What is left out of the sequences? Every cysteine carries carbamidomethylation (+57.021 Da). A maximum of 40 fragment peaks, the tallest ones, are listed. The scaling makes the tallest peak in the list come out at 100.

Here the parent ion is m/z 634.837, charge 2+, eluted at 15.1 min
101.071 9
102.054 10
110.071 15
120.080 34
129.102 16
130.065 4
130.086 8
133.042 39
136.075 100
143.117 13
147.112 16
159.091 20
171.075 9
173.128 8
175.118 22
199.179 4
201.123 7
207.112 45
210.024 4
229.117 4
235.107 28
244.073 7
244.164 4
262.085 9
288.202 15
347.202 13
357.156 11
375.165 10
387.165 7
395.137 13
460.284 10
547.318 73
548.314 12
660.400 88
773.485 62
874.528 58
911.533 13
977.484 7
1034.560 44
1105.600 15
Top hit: YACTLISLATR (near certain)
Intensity explained: 75%; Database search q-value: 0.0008; Protein: ATP citrate synthase (DDB_G0278341, Q54YA2); Location: 324-334; Order taken from the database: A9-T10
Fragment ions: 175.12 is y1, 347.20 is y3, 460.28 is y4, 547.32 is y5, 660.40 is y6, 773.49 is y7, 874.53 is y8, 1034.56 is y9, 1105.60 is y10, 235.11 is b2, 395.14 is b3, 207.11 is a2, 173.13 is int IS-CO, 201.12 is int IS, 244.07 is int CT-H2O, 262.09 is int CT, 357.16 is int CTL-H2O, 375.17 is int CTL, 133.04 is imm C(cam), 136.08 is imm Y

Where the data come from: Species in the dataset: Dictyostelium discoideum and Salmonella enterica subsp. enterica serovar Typhimurium str. 14028S. Sample details: fraction: gel slice 5. The digest was prepared with trypsin. Peptides were fragmented with HCD and the spectra were recorded on Q Exactive.